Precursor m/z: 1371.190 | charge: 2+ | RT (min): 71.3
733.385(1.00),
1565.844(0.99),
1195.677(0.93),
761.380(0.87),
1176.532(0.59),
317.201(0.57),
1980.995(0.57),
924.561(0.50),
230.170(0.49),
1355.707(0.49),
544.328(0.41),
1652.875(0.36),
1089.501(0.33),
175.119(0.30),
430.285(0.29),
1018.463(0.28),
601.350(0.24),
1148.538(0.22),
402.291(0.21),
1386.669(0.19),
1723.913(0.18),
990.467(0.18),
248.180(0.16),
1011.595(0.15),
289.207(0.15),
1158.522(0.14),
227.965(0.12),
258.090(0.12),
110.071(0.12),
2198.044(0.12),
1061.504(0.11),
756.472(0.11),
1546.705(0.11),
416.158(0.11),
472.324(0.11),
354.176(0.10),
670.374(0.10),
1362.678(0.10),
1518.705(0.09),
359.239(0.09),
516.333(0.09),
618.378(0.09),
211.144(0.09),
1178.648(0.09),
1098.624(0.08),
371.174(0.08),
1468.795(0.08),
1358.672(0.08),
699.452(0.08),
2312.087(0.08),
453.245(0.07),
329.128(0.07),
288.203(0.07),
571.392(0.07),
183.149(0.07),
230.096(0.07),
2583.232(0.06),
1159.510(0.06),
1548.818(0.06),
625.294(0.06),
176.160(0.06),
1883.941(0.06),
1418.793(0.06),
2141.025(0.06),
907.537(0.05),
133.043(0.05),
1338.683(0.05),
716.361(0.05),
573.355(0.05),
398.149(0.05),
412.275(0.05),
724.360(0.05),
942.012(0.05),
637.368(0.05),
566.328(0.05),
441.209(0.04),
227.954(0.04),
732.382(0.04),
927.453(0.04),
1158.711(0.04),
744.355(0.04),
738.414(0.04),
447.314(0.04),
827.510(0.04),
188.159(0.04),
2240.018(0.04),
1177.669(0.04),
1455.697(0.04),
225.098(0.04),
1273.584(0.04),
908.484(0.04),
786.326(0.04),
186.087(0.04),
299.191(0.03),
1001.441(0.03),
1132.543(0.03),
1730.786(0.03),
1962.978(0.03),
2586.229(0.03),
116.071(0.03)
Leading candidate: [TMT6plex]-SINGC[Carbamidomethyl]PC[Carbamidomethyl]ASPIC[Carbamidomethyl]PSSPAGQVLALR [very strong, 99%]
Chemical formula: C112[13C]4H194N33[15N]O36S3 | Calculated mass: 2740.3662 Da | Bond coverage: 23 of 23 | Source protein: Heat shock protein 26 (Hsp26, P02517) | Protein positions: 44-67 | Taxon: Drosophila melanogaster | Neutral mass: 2740.365 Da
Fragment ions: y(1) = 175.12, y(2) = 288.20, y(3) = 359.24, y(4) = 472.32, y(5) = 571.39, y(6) = 699.45, y(7) = 756.47, y(8) = 827.51, y(9) = 924.56, y(10) = 1011.60, y(11) = 1098.62, y(12) = 1195.68, y(13) = 1355.71, y(14) = 1468.80, y(15) = 1565.84, y(16) = 1652.88, y(17) = 1723.91, y(18) = 1883.94, y(19) = 1981.00, y(20) = 2141.03, y(21) = 2198.04, y(22) = 2312.09, b(1) = 317.20, b(2) = 430.29, b(3) = 544.33, b(4) = 601.35, b(5) = 761.38, b(7) = 1018.46, b(8) = 1089.50, b(9) = 1176.53, b(10) = 1273.58, b(11) = 1386.67, b(12) = 1546.71, b(14) = 1730.79, y(9)-NH3 = 907.54, y(12)-H2O = 1177.67, y(12)-NH3 = 1178.65, y(13)-NH3 = 1338.68, y(15)-NH3 = 1548.82, y(19)-H2O = 1962.98, b(2)-H2O = 412.28, b(5)-NH3 = 744.36, b(7)-NH3 = 1001.44, b(9)-H2O = 1158.52, b(9)-NH3 = 1159.51, a(1) = 289.21, a(2) = 402.29, a(3) = 516.33, a(4) = 573.36, a(5) = 733.39, a(7) = 990.47, a(8) = 1061.50, a(9) = 1148.54, a(11) = 1358.67, a(12) = 1518.71, prec-NH3++ = 1362.68, internal-PI-CO = 183.15, internal-GQ = 186.09, internal-PI = 211.14, internal-C[Carbamidomethyl]P-CO = 230.10, internal-C[Carbamidomethyl]P = 258.09, internal-PC[Carbamidomethyl]A = 329.13, internal-PAGQ = 354.18, internal-PIC[Carbamidomethyl] = 371.17, internal-PC[Carbamidomethyl]AS = 416.16, internal-PAGQV = 453.25, internal-PAGQVL = 566.33, imm. C(cam) = 133.04, intact tag = 230.17

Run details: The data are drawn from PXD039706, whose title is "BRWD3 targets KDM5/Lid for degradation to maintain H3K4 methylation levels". Sampled organism(s): Drosophila melanogaster. Sample conditions: material: embryos; time: 18-24 h after egg laying; extract: anti-HA immunoprecipitation; mixed conditions: BRWD3-HA IP and Oregon-R control IP, 3 replicates each. The proteins had been digested by trypsin. Mass spectrometer Orbitrap Fusion, fragmentation HCD.